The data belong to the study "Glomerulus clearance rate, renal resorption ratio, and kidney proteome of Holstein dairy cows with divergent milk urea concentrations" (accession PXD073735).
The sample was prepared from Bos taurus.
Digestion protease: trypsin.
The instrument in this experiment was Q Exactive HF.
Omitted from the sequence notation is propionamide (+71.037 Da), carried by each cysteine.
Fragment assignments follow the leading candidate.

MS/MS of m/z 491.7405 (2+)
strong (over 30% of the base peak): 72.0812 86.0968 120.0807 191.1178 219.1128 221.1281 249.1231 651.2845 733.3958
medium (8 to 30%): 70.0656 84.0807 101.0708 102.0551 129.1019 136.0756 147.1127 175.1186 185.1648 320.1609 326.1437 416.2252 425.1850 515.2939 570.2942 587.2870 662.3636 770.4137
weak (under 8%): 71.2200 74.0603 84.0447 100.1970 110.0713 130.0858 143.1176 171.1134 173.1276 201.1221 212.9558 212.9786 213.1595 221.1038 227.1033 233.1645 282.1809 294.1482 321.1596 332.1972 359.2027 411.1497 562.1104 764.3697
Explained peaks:
imm(L/I) 86.10
b2 219.11
a2 191.12
imm(F) 120.08
y5 651.28
y5-CH4SO 587.29
imm(P) 70.07
y5²⁺ 326.14
y1-H2O 129.10
y1 147.11
imm(E) 102.06
y3 425.19
imm(K-NH3) 84.08
y6 764.37
y2 294.15
PE internal 227.10
imm(E-H2O) 84.04
b3 332.20
y1-NH3 130.09
Top hit: AFLPEMM(+15.99)K (good, 90%); or AFLPEM(+15.99)MK (speculative, 5%)
Error: +0.1 ppm; Intensity explained: 48%; Bond coverage: 5 of 7; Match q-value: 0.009; Source protein: Estradiol 17-beta-dehydrogenase 11 (HSD17B11, Q2KIS5); Position in protein: 170-177; Measured neutral mass: 981.466 Da; Stretches of unproven order: A1-F2, P4-E5